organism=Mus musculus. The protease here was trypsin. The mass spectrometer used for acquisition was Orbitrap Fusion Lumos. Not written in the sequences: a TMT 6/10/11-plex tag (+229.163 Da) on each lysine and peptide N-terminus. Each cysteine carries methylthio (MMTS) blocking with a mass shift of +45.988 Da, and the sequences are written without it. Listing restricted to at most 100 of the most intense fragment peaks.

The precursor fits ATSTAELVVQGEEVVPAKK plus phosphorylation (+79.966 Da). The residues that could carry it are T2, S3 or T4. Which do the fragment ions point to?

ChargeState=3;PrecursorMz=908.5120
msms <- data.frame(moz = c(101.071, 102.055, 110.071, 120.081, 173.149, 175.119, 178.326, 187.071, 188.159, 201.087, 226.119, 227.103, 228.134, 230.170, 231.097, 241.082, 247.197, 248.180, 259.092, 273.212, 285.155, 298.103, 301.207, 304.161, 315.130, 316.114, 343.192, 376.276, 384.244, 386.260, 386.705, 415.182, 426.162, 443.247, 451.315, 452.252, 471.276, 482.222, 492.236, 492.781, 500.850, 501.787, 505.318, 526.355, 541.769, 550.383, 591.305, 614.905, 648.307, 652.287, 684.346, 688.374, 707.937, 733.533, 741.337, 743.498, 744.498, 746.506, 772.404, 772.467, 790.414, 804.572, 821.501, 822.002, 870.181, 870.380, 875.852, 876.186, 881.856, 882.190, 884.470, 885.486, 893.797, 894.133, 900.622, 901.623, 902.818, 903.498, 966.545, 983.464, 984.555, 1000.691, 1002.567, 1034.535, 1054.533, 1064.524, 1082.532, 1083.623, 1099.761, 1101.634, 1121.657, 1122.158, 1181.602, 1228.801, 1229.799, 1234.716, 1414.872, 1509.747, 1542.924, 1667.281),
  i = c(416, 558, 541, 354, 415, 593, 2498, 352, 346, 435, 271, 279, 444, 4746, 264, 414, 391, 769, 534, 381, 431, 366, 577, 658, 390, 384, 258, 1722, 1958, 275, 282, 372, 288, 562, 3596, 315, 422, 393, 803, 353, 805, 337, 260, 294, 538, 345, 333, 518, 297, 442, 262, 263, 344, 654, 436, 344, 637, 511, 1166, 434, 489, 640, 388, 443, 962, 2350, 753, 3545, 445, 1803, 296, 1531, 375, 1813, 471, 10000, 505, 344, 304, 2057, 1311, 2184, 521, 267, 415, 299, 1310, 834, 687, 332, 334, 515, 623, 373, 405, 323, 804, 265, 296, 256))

The site is T2, that is, AT(+79.97)STAELVVQGEEVVPAKK. b_2 at 482.222 and y_17^2 at 1121.657 can be explained by T2 but not by S3. The ions b_2 at 482.222 and y_17^2 at 1121.657 fit T2 and not T4.

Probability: 0.98
Fragment ions: y_4 (901.623) | whole tag (230.170) | y_4^2 (451.315) | b_6 (870.380) | y_5 (1000.691) | b_7 (983.464) | b_2-H3PO4 (384.244) | y_1 (376.276) | b_7-H3PO4 (885.486) | b_8-H3PO4 (984.555) | b_8 (1082.532) | b_6-H3PO4 (772.404) | b_9-H3PO4 (1083.623) | y_5^2 (500.850) | y_9 (1414.872) | parent-H3PO4^3 (875.852) | y_6 (1099.761) | y_2 (733.533) | y_3 (804.572) | b_9 (1181.602) | b_1 (301.207) | immonium E (102.055) | int EE (259.092) | y_7^2 (614.905) | y_17^2 isotope (1122.158) | int VQ (228.134) | y_11^2 isotope (822.002) | b_4-H2O (652.287) | b_5 (741.337) | int AE (201.087) | int VQG (285.155) | b_3-H3PO4 (471.276) | immonium Q (101.071) | a_8 (1054.533) | int EE-H2O (241.082) | y_7 isotope (1229.799) | b_2 (482.222) | int QGE (315.130) | y_11^2 (821.501) | int GEE (316.114) | a_1 (273.212) | y_7 (1228.801) | int GEEV (415.182) | int GEE-H2O (298.103) | int GE (187.071) | y_6^2 (550.383) | y_9^2 (707.937) | y_17^2 (1121.657) | b_8-H2O (1064.524) | y_10 (1542.924) | int PAK (526.355) | int EE-CO (231.097)